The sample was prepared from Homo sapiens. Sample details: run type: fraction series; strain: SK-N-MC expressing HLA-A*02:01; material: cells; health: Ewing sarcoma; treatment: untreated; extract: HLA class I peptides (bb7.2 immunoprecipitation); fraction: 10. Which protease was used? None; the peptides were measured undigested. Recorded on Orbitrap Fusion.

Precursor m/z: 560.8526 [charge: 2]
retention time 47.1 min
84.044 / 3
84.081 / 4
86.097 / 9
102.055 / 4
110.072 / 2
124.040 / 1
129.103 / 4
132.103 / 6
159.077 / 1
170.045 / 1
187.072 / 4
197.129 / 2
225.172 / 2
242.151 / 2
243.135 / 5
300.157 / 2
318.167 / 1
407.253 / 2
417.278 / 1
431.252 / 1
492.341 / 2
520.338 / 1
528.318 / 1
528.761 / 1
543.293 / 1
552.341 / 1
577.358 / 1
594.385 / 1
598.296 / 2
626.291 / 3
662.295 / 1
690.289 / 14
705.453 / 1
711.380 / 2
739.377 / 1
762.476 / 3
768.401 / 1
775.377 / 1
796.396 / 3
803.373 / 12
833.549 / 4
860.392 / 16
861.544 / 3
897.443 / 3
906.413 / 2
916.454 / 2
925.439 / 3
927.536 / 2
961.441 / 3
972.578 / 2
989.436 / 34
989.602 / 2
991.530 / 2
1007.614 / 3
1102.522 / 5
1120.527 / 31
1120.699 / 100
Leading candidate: RLHIGKGVQL - high
Mods: none
Chemical formula: C50H89N17O12
Monoisotopic mass: 1119.6877 Da
Explained intensity: 46%
Cleavages seen: 7 of 9
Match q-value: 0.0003
Measured neutral mass: 1119.691 Da
Order not shown by the fragments: R1-H3
Fragment assignments:
132.103 y(1)
407.253 b(3)
520.338 b(4)
577.358 b(5)
705.453 b(6)
762.476 b(7)
861.544 b(8)
989.602 b(9)
242.151 y(2)-H2O
243.135 y(2)-NH3
972.578 b(9)-NH3
492.341 a(4)
833.549 a(8)
552.341 prec-NH3++
1120.699 prec
84.044 imm. Q-NH3
84.081 imm. K-NH3
86.097 imm. L/I
110.072 imm. H
Probably co-isolated: RAM[+15.9949]EGELGEL [z=2] - y(3) 318.167, y(4) 431.252, b(6) 690.289, b(7) 803.373, b(8) 860.392, b(9) 989.436